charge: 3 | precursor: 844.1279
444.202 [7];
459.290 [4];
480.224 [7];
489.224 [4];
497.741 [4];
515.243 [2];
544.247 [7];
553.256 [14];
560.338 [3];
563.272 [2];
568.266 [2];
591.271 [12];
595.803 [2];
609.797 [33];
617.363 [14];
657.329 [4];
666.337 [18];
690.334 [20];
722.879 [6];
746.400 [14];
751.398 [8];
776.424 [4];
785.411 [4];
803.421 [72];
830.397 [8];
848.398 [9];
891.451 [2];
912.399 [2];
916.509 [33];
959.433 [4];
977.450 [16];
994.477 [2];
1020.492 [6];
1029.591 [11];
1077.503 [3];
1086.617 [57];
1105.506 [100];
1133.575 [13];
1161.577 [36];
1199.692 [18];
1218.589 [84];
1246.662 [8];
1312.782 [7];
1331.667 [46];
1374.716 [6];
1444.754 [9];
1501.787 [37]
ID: no confident match

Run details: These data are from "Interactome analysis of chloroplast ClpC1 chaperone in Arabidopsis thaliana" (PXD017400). The sample analysed here came from Arabidopsis thaliana. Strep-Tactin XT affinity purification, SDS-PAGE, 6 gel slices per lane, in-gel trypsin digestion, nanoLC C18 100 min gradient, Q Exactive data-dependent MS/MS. Recorded for this sample: material: rosette leaf, StrepTactin affinity eluate. Proteolytic enzyme: trypsin. Instrument of acquisition: Q Exactive.